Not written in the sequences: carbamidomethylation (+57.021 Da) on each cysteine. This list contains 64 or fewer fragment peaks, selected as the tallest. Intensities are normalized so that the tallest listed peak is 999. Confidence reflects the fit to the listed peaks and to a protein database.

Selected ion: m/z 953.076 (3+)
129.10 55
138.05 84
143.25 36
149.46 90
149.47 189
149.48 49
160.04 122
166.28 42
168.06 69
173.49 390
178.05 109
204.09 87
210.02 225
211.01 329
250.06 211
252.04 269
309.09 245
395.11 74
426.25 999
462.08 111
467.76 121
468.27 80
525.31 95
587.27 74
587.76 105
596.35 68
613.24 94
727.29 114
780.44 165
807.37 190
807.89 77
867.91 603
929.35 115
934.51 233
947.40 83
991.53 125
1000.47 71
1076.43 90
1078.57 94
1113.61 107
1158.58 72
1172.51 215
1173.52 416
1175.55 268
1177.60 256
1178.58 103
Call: HCDSINSDFGSESGGGGDSGPGPSAVPGPR
How sure: high
Chemical formula: C115H173N37O47S
Calculated mass: 2856.2005 Da
Matched intensity: 32%
Organism: Mus musculus
Peak identities: 426.25 is y_4; 934.51 is y_10; 780.44 is y_8; 991.53 is y_11; 467.76 is y_10++; 929.35 is b_8; 727.29 is b_6; 525.31 is y_5; 1078.57 is y_12; 613.24 is b_5; 1076.43 is b_9; 947.40 is parent-NH3+++; 395.11 is b_3-H2O; 596.35 is y_6

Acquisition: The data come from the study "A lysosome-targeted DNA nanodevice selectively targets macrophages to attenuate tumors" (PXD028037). Species sampled: Mus musculus. Protease used: trypsin. MS instrument: Orbitrap Fusion Lumos | fragmentation: HCD.